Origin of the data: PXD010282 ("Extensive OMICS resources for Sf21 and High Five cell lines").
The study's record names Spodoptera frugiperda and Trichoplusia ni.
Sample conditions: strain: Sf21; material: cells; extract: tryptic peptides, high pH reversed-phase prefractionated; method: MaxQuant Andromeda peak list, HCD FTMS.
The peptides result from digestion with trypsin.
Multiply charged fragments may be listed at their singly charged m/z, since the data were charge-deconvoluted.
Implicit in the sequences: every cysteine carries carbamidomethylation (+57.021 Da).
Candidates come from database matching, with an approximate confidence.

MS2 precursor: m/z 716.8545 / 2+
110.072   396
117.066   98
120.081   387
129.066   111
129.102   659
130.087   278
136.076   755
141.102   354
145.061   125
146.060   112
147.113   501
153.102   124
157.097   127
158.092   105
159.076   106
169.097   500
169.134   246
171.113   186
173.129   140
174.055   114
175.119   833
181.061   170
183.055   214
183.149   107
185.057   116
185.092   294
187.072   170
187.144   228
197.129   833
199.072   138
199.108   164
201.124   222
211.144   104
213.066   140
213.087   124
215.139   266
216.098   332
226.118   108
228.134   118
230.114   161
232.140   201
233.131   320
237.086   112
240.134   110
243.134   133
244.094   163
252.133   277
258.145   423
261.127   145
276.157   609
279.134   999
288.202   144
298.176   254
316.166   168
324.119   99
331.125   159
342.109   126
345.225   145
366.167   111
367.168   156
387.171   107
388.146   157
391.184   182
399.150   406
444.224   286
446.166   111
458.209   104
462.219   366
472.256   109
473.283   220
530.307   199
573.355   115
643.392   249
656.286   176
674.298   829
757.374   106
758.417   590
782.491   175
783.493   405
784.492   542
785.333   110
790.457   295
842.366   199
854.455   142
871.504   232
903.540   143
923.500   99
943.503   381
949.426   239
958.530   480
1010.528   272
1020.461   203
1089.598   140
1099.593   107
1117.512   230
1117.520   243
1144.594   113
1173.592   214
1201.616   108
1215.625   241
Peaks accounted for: y1 +R at 175.119; y2 +I at 288.202; y4 +NQ at 530.307; y5 +I at 643.392; y6 +D at 758.417; y7 +I at 871.504; y8 +S at 958.530; y10 +GE at 1144.594; y11 +G at 1201.616; b2 +GS at 145.061; y1-NH3 at 158.092; a2 at 117.066
Proposed sequence: GSSGGESIDINQIR
Assignment confidence: probable, 90%
Monoisotopic mass: 1431.6954 Da; Precursor error: -0.7 ppm; Matched intensity: 13%; Order not fixed by the main ion series: G1-S2, G5-E6, N11-Q12